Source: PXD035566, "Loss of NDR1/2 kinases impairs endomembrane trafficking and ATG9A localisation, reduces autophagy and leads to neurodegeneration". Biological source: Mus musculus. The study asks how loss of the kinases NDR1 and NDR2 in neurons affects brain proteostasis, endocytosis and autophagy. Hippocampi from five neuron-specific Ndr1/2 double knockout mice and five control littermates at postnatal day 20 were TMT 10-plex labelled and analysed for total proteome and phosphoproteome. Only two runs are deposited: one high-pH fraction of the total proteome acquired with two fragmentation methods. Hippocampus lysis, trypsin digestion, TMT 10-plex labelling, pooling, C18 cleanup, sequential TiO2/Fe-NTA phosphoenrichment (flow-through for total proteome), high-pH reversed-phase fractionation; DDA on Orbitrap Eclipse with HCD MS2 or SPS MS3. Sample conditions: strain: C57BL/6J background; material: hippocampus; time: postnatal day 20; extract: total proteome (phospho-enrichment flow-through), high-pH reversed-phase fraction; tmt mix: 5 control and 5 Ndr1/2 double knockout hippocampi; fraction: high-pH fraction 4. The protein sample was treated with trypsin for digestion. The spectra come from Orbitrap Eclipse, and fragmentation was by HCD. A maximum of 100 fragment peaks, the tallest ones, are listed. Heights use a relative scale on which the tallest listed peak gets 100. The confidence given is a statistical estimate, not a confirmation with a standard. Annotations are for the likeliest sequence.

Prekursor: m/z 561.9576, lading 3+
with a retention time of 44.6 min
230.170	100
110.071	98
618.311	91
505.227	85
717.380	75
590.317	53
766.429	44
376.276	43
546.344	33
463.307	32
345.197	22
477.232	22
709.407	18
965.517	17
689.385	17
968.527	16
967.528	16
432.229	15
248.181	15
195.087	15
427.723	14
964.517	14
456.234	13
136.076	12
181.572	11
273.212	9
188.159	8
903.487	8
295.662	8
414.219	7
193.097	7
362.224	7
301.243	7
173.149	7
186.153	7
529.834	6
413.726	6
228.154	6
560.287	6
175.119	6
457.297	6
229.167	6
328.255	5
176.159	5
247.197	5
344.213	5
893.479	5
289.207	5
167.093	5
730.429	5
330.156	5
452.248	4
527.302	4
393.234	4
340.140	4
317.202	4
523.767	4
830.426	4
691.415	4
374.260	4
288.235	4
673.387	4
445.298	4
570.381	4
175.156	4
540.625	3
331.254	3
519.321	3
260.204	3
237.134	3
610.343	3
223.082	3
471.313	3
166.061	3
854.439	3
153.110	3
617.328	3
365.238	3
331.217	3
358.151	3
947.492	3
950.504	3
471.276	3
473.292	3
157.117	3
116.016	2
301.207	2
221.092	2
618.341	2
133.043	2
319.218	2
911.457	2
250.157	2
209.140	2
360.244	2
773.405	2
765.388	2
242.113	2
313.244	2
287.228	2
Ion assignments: 376.28 [y1+ +K[TMT6plex]] | 463.31 [y2+ +S] | 610.34 [y3+ +M[Oxidation]] | 773.41 [y4+ +Y] | 830.43 [y5+ +G] | 345.20 [b1+ +[TMT6plex]-D] | 505.23 [b2+ +C[Carbamidomethyl]] | 618.31 [b3+ +I] | 717.38 [b4+ +V] | 854.44 [b5+ +H] | 427.72 [b5++] | 911.46 [b6+ +G] | 456.23 [b6++] | 445.30 [y2-H2O+] | 546.34 [y3-CH4SO+] | 709.41 [y4-CH4SO+] | 766.43 [y5-CH4SO+] | 903.49 [y6-CH4SO+] | 317.20 [a1+] | 477.23 [a2+] | 689.39 [a4+] | 540.63 [parent-CH4SO+++] | 167.09 [internal HG-CO] | 193.10 [internal GY-CO] | 195.09 [internal HG] | 209.14 [internal VH-CO] | 221.09 [internal GY] | 237.13 [internal VH] | 358.15 [internal HGY] | 110.07 [imm H] | 133.04 [imm C(cam)] | 136.08 [imm Y] | 230.17 [tag ion]
Rank 1: [TMT6plex]-DC[Carbamidomethyl]IVHGYM[Oxidation]SK[TMT6plex]
Certainty: 99%
Formula: C67[13C]8H120N16[15N]2O21S2
Matched intensity: 66%
Backbone bonds with an ion: 9 of 9
Protein's organism: Mus musculus
Neutral mass: 1682.851 Da